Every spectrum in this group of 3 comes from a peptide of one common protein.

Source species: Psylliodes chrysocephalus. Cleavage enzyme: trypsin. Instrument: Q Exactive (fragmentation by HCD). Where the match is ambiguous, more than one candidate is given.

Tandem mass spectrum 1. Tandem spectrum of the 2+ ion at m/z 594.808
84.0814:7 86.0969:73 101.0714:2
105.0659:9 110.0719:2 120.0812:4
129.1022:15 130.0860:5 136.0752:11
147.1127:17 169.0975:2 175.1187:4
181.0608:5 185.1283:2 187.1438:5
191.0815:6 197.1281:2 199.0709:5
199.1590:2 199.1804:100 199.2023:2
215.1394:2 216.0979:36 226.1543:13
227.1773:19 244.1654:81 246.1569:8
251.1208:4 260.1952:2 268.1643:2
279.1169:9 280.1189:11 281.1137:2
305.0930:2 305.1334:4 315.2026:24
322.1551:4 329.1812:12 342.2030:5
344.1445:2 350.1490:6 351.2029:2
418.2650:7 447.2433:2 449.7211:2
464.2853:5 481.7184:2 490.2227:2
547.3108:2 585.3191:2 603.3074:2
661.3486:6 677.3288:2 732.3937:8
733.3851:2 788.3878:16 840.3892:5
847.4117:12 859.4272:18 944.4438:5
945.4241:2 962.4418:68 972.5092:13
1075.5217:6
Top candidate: LIDDANEGTLK
Assignment confidence: 99%
Next best: none
Ion assignments:
84.0814:7(imm K-NH3) 86.0969:73(imm L/I) 101.0714:2(?)
105.0659:9(?) 110.0719:2(?) 120.0812:4(?)
129.1022:15(y1-H2O) 130.0860:5(y1-NH3) 136.0752:11(?)
147.1127:17(y1) 169.0975:2(?) 175.1187:4(?)
181.0608:5(?) 185.1283:2(?) 187.1438:5(internal-TL-CO)
191.0815:6(?) 197.1281:2(internal-TL-H2O) 199.0709:5(?)
199.1590:2(?) 199.1804:100(a2) 199.2023:2(?)
215.1394:2(internal-TL) 216.0979:36(?) 226.1543:13(?)
227.1773:19(b2) 244.1654:81(?) 246.1569:8(?)
251.1208:4(?) 260.1952:2(y2) 268.1643:2(?)
279.1169:9(?) 280.1189:11(?) 281.1137:2(?)
305.0930:2(?) 305.1334:4(?) 315.2026:24(?)
322.1551:4(?) 329.1812:12(?) 342.2030:5(b3)
344.1445:2(internal-IDD) 350.1490:6(?) 351.2029:2(?)
418.2650:7(y4) 447.2433:2(?) 449.7211:2(?)
464.2853:5(?) 481.7184:2(y9^2+) 490.2227:2(?)
547.3108:2(y5) 585.3191:2(?) 603.3074:2(?)
661.3486:6(y6) 677.3288:2(?) 732.3937:8(y7)
733.3851:2(?) 788.3878:16(?) 840.3892:5(?)
847.4117:12(y8) 859.4272:18(?) 944.4438:5(y9-H2O)
945.4241:2(y9-NH3) 962.4418:68(y9) 972.5092:13(?)
1075.5217:6(y10)

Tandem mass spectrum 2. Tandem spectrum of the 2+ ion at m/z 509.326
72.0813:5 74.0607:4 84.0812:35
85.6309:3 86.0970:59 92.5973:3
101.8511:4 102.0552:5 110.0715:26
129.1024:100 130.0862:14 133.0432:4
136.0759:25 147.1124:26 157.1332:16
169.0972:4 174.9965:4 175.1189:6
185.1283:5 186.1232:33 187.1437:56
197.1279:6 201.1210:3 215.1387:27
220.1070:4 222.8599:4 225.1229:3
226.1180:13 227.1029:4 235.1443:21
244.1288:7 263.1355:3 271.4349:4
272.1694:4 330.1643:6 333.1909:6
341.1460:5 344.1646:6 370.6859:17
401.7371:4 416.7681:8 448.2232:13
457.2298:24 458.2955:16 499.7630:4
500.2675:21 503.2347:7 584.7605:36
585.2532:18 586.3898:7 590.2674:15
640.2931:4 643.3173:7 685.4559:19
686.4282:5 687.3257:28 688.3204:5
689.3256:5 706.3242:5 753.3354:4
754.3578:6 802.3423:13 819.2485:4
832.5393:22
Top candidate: GKFVKPTLK
Assignment confidence: 99%
Next best: none
Ion assignments:
72.0813:5(imm V) 74.0607:4(imm T) 84.0812:35(imm K-NH3)
85.6309:3(?) 86.0970:59(imm L/I) 92.5973:3(?)
101.8511:4(?) 102.0552:5(?) 110.0715:26(?)
129.1024:100(y1-H2O) 130.0862:14(y1-NH3) 133.0432:4(?)
136.0759:25(?) 147.1124:26(y1) 157.1332:16(?)
169.0972:4(b2-NH3) 174.9965:4(?) 175.1189:6(?)
185.1283:5(?) 186.1232:33(b2) 187.1437:56(?)
197.1279:6(?) 201.1210:3(?) 215.1387:27(?)
220.1070:4(?) 222.8599:4(?) 225.1229:3(?)
226.1180:13(?) 227.1029:4(?) 235.1443:21(?)
244.1288:7(?) 263.1355:3(?) 271.4349:4(?)
272.1694:4(b5-NH3^2+) 330.1643:6(?) 333.1909:6(b3)
341.1460:5(?) 344.1646:6(?) 370.6859:17(?)
401.7371:4(?) 416.7681:8(y7^2+) 448.2232:13(?)
457.2298:24(?) 458.2955:16(y4) 499.7630:4(?)
500.2675:21(?) 503.2347:7(?) 584.7605:36(?)
585.2532:18(?) 586.3898:7(y5) 590.2674:15(?)
640.2931:4(?) 643.3173:7(?) 685.4559:19(y6)
686.4282:5(?) 687.3257:28(?) 688.3204:5(?)
689.3256:5(?) 706.3242:5(?) 753.3354:4(?)
754.3578:6(?) 802.3423:13(?) 819.2485:4(?)
832.5393:22(?)

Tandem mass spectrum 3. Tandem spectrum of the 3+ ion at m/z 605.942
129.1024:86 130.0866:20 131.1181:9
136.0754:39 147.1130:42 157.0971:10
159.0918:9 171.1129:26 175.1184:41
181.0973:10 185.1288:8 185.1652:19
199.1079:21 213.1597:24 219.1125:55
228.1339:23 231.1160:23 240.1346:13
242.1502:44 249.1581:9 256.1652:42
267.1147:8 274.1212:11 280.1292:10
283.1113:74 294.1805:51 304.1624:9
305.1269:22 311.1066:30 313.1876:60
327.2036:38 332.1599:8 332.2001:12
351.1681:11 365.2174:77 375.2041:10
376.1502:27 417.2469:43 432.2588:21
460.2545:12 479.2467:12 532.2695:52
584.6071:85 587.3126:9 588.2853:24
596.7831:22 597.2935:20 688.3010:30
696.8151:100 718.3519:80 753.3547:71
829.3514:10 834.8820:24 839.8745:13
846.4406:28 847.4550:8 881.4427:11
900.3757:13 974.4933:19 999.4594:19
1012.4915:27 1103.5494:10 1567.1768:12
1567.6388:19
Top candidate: M[Oxidation]YIC[Carbamidomethyl]EEQKWDLER
Assignment confidence: 99%
Next best: none
Ion assignments:
129.1024:86(?) 130.0866:20(?) 131.1181:9(?)
136.0754:39(imm Y) 147.1130:42(?) 157.0971:10(?)
159.0918:9(imm W) 171.1129:26(?) 175.1184:41(y1)
181.0973:10(?) 185.1288:8(?) 185.1652:19(?)
199.1079:21(?) 213.1597:24(?) 219.1125:55(?)
228.1339:23(?) 231.1160:23(?) 240.1346:13(?)
242.1502:44(?) 249.1581:9(?) 256.1652:42(?)
267.1147:8(?) 274.1212:11(?) 280.1292:10(?)
283.1113:74(a2) 294.1805:51(?) 304.1624:9(y2)
305.1269:22(?) 311.1066:30(b2) 313.1876:60(?)
327.2036:38(?) 332.1599:8(?) 332.2001:12(?)
351.1681:11(y5-NH3^2+) 365.2174:77(?) 375.2041:10(?)
376.1502:27(?) 417.2469:43(y3) 432.2588:21(?)
460.2545:12(?) 479.2467:12(y7-NH3^2+) 532.2695:52(y4)
584.6071:85(precursor-CH4SO^3+) 587.3126:9(?) 588.2853:24(?)
596.7831:22(?) 597.2935:20(?) 688.3010:30(y10-NH3^2+)
696.8151:100(y10^2+) 718.3519:80(y5) 753.3547:71(y11^2+)
829.3514:10(?) 834.8820:24(y12^2+) 839.8745:13(?)
846.4406:28(y6) 847.4550:8(?) 881.4427:11(?)
900.3757:13(?) 974.4933:19(y7) 999.4594:19(?)
1012.4915:27(?) 1103.5494:10(y8) 1567.1768:12(?)
1567.6388:19(?)

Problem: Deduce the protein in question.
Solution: Troponin I (PSYICH_LOCUS2233, A0A9P0G3I4).

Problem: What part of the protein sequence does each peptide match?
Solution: LIDDANEGTLK (83-93), MYICEEQKWDLER (103-115), GKFVKPTLK (136-144).

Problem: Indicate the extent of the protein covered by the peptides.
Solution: covered=33; length=569 residues; coverage=6%